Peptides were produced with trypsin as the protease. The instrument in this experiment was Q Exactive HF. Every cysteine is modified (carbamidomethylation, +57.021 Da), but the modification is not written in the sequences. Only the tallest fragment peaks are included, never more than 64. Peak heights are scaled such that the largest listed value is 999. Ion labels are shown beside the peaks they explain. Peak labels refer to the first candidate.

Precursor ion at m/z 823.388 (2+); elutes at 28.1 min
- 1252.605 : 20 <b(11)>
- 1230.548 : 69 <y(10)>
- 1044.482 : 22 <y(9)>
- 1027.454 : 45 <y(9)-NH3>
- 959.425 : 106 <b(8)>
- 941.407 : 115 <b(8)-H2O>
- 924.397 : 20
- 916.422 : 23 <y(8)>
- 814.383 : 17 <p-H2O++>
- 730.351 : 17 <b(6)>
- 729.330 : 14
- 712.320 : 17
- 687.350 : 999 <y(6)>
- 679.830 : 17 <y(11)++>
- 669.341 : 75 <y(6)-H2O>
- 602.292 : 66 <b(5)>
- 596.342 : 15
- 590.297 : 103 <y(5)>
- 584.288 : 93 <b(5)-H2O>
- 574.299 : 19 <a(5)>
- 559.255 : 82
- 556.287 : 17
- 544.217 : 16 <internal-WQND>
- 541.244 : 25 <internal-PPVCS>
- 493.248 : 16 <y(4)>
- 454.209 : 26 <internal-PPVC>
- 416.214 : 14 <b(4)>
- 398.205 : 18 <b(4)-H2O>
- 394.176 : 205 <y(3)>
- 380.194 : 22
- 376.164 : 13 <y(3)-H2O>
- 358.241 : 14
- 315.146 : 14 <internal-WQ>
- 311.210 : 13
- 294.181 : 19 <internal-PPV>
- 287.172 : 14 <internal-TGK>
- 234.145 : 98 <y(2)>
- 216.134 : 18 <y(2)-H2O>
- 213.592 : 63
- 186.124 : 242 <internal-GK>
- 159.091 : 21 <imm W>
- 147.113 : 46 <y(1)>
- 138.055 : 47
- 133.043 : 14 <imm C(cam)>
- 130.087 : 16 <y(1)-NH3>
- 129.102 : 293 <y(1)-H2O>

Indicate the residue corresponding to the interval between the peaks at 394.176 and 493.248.
The match is valine (V): gap 99.072, residue mass 99.068.

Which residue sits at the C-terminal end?
Lysine, symbol K.

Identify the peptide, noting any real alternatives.
ETGKWQNDPPVCSK, 99%

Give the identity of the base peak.
The signal at m/z 687.350 corresponds to y(6), namely the last 6 residues (PPVCSK), charge 1+.

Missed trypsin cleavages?
The missed-cleavage count is 1, with no cut after K4.

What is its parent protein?
Sushi, von Willebrand factor type A, EGF and pentraxin domain-containing protein 1 (DPMN_082738, A0A9D3Y9T2), residues 2006 to 2019; the same sequence is also encoded elsewhere (other genes: 1).

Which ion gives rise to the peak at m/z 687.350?
For m/z 687.350, the assignment is y(6): the last 6 residues (PPVCSK), charge 1+.